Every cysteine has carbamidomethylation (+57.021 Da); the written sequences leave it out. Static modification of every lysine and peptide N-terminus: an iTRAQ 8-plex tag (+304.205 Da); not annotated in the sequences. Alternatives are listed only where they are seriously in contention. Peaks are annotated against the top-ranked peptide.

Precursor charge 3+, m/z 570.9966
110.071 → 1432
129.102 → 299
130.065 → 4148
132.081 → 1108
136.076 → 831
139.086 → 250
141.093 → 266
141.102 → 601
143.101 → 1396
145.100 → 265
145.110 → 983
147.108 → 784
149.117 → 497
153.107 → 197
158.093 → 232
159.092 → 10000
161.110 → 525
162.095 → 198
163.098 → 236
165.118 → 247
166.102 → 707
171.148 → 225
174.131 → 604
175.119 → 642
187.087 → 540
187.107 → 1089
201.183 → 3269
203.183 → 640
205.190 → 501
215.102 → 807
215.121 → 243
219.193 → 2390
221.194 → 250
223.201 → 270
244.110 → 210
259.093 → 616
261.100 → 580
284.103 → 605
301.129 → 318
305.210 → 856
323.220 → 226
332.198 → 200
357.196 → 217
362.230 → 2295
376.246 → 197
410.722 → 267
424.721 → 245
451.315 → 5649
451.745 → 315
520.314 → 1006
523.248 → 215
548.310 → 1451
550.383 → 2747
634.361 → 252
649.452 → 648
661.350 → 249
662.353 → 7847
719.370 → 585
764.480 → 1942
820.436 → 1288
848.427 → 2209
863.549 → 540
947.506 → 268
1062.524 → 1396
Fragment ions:
451.32  y1 +K
550.38  y2 +V
649.45  y3 +V
764.48  y4 +D
863.55  y5 +V
362.23  b1 +G
548.31  b2 +W
662.35  b3 +N
848.43  b4 +W
947.51  b5 +V
1062.52  b6 +D
520.31  a2
634.36  a3
820.44  a4
187.11  int VD-CO
215.10  int VD
301.13  int WN
159.09  immonium W
305.21  cleaved tag
Sequence: GWNWVDVVK - near certain
PTMs: only the fixed ones
Intensity explained: 59%
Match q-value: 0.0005

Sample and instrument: The digest was prepared with trypsin. Spectrometer: Q Exactive.